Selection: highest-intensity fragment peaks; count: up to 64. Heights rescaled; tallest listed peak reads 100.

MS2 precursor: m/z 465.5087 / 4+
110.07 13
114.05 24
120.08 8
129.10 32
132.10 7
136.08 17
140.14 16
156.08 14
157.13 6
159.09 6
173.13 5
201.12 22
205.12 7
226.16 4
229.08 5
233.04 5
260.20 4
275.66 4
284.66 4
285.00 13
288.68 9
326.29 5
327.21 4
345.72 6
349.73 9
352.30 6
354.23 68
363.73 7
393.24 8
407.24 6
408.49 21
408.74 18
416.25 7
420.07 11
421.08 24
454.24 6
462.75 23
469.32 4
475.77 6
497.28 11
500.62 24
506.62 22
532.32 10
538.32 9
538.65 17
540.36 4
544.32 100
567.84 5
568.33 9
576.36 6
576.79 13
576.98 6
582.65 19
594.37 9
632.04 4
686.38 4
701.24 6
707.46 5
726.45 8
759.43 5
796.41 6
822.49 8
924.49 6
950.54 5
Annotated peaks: 114.05 (b1), 132.10 (y1), 136.08 (imm(Y)), 229.08 (b2), 260.20 (y2), 345.72 (y5-NH3++), 354.23 (y5++), 408.49 (y13++++), 408.74 (y13++++ isotope), 475.77 (y7++), 497.28 (int PRDK), 532.32 (y8++), 544.32 (y13+++), 576.36 (int YRKK), 576.79 (b10++), 707.46 (y5), 822.49 (y6), 950.54 (y7)
Suggested sequence: (ac)-ADPRDKALQDYRKKL [0.99]
Elemental formula: C81H135N25O25
Monoisotopic mass: 1858.0061 Da
Share of listed intensity explained: 42%
Bond coverage: 8 of 14
Protein: 26S proteasome regulatory subunit 10B (PSMC6, P62333)
Protein positions: 2-16
Neutral mass: 1858.006 Da
Residues the ladder does not order: P3-A7, Y11-K13

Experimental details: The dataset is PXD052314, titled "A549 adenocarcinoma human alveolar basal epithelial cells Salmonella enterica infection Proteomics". Organisms in this study: Escherichia coli and Homo sapiens. Conditions of this sample: strain: A549; material: cells. Take into account that no protease digestion was applied to these peptides. Instrument and fragmentation method: Orbitrap Exploris 480, HCD.